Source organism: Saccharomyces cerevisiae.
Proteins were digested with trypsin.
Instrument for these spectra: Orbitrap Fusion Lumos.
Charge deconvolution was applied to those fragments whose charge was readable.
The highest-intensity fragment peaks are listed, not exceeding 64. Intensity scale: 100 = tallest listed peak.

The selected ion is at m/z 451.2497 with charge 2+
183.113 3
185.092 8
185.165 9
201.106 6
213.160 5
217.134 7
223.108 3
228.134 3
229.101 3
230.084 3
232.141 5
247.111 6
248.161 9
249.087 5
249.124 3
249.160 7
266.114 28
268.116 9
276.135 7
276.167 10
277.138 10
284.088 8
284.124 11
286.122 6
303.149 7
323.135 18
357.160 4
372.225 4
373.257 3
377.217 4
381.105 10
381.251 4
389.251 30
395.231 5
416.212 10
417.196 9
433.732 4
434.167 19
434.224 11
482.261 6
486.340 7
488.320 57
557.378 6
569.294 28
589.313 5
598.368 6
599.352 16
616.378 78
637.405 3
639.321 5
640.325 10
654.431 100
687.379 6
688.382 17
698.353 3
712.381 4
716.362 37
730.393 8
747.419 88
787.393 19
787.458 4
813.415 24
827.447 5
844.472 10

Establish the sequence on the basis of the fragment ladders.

The precursor m/z of 451.2497 at charge 2+ translates to a neutral mass of 900.485 Da.

With water plus a proton (19.018) as the starting point, the y ladder from the C-terminus reads:
y2 276.167: +257.149 = possibly E + K, or R + T (order not shown)
y3 389.251: +113.084 = L/I
y4 488.320: +99.069 = V
y5 616.378: +128.058 = Q
y6 747.419: +131.041 = M
y7 844.472: +97.053 = P
End of the y ladder to MH+: 57.02 = G

That gives GPMQVL<gap 257.149>; these steps do not settle the rest. Read L as L or I.

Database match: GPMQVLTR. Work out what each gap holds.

257.149 Da is TR, whose residues add up to 257.149.
Whole peptide: calculated 900.485 Da, measured 900.485.

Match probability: 0.99
Labelled peaks: [(276.167, "y2"), (286.122, "b3"), (357.160, "int(PMQ)"), (372.225, "y3-NH3"), (389.251, "y3"), (488.320, "y4"), (598.368, "y5-H2O"), (599.352, "y5-NH3"), (616.378, "y5"), (730.393, "y6-NH3"), (747.419, "y6"), (827.447, "y7-NH3"), (844.472, "y7")]